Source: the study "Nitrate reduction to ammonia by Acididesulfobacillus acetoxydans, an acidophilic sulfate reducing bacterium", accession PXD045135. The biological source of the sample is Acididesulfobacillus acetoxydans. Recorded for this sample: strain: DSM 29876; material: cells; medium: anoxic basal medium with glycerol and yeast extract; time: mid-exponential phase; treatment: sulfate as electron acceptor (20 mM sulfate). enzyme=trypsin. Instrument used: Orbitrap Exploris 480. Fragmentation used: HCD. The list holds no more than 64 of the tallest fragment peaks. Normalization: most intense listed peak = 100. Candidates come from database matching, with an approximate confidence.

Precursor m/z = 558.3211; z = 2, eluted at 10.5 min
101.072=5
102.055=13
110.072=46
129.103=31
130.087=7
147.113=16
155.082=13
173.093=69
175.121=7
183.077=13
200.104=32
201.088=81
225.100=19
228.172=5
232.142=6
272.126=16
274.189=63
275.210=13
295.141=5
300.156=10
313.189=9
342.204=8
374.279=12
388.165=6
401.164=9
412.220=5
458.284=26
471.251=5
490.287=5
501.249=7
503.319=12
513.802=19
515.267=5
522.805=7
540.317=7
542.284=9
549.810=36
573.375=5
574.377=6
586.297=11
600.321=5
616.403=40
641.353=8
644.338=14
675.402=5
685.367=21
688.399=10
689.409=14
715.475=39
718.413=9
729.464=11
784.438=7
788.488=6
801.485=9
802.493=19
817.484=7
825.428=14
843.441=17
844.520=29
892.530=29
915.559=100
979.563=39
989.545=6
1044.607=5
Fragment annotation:
147.113 → y1 +K
275.210 → y2 +K
374.279 → y3 +V
503.319 → y4 +E
616.403 → y5 +L
715.475 → y6 +V
844.520 → y7 +E
915.559 → y8 +A
458.284 → y8²⁺
1044.607 → y9 +E
522.805 → y9²⁺
201.088 → b2 +AE
272.126 → b3 +A
401.164 → b4 +E
129.103 → y1-H2O
130.087 → y1-NH3
513.802 → y9-H2O²⁺
183.077 → b2-H2O
173.093 → a2
549.810 → prec-NH3²⁺
228.172 → internal VK
300.156 → internal AEV
342.204 → internal EVL
471.251 → internal EVLE
102.055 → imm. E
Proposed peptide: AEAEVLEVKK (confidence 99%)
Mods: none
Precursor mass error: +3.8 ppm
Bonds covered: 9 of 9
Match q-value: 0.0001
Protein's organism: Acididesulfobacillus acetoxydans
Stretches of unproven order: none
Probably co-isolated: AQLLDGKAVAK [z=2] - b2 200.104, b3 313.189, y6 573.375, y7 688.399, y8 801.485